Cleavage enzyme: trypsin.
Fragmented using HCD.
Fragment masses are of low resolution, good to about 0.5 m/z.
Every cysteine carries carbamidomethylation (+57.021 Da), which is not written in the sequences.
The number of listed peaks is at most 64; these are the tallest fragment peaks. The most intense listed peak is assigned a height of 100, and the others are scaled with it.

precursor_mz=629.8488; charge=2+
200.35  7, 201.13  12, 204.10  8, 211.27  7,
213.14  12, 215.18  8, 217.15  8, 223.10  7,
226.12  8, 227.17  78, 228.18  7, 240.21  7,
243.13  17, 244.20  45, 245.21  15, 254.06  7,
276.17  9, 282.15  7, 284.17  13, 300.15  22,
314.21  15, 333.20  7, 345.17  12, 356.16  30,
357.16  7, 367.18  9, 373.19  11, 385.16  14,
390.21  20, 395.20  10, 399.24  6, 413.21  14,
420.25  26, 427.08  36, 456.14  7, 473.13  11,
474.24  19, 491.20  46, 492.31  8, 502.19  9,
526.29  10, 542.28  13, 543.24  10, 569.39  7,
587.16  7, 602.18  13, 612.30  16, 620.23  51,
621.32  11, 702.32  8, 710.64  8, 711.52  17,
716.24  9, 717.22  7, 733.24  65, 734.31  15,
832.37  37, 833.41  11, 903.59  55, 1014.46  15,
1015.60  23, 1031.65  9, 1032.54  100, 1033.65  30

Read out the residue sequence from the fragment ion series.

The uncharged mass of the precursor at m/z 629.8488 (2+) is 1257.683 Da.

y series read C-terminus first; origin at water plus a proton (19.018):
y2 276.17: +257.15 = a gap that could be A + W, or C(+57.02) + P, or E + K/Q, or R + T
y3 390.21: +114.04 = N
y4 491.20: +100.99 = T
y5 620.23: +129.03 = E
y6 733.24: +113.01 = L/I
y7 832.37: +99.13 = V
y8 903.59: +71.22 = A
y9 1032.54: +128.95 = E
Final y -> MH+: 226.15 = a gap that could be E + P, or L/I + L/I

The b series is read from the N-terminus and starts from a proton (1.007):
b2 227.17: +226.16 = a gap that could be E + P, or L/I + L/I
b3 356.16: +128.99 = E
b4 427.08: +70.92 = A
b5 526.29: +99.21 = V

So far the sequence reads (226.16 Da)EAVLETN(257.15 Da), with masses in place of the unread parts. Any L could be I.

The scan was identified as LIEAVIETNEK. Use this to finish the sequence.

226.16 Da is LI, whose residues add up to 226.168.
257.15 Da is EK, whose residues add up to 257.138.
Calculated mass 1257.682 Da; observed 1257.683 Da.

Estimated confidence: secure
Matched peaks:
276.17,y2
390.21,y3
491.20,y4
620.23,y5
733.24,y6
367.18,y6++
832.37,y7
903.59,y8
1032.54,y9
227.17,b2
356.16,b3
427.08,b4
526.29,b5
373.19,y3-NH3
474.24,y4-NH3
1014.46,y9-H2O
399.24,a4
357.16,b3 M+1
492.31,y4 M+1
734.31,y6 M+1
833.41,y7 M+1
1033.65,y9 M+1